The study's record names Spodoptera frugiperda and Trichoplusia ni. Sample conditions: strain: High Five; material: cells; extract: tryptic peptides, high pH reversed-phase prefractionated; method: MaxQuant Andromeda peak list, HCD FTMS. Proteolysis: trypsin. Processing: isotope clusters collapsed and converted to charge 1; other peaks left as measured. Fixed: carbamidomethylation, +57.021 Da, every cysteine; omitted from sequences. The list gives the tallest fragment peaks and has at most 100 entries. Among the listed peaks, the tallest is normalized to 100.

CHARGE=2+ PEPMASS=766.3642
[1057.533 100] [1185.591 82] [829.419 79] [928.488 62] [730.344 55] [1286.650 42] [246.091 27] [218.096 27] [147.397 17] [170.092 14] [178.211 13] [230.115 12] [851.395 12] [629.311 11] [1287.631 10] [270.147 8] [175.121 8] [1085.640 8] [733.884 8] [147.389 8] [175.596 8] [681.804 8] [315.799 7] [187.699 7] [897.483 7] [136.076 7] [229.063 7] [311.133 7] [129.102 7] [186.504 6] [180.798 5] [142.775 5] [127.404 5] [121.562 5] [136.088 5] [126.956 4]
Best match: NMTQEVVTQYYR
Estimated confidence: very high
Mods: none; Formula: C66H102N18O22S; Calculated mass: 1530.7137 Da; Precursor error: +0.1 ppm; Matched intensity: 74%; Cleavages seen: 8 of 11; Residues whose order the peaks leave open: N1-M2, Q9-Y11
Labelled peaks:
mz,ion
1057.533,y(8)
1185.591,y(9)
829.419,y(6)
928.488,y(7)
730.344,y(5)
1286.650,y(10)
246.091,b(2)
218.096,a(2)
230.115,int. TQ
629.311,y(4)
175.121,y(1)
136.076,imm. Y
229.063,b(2)-17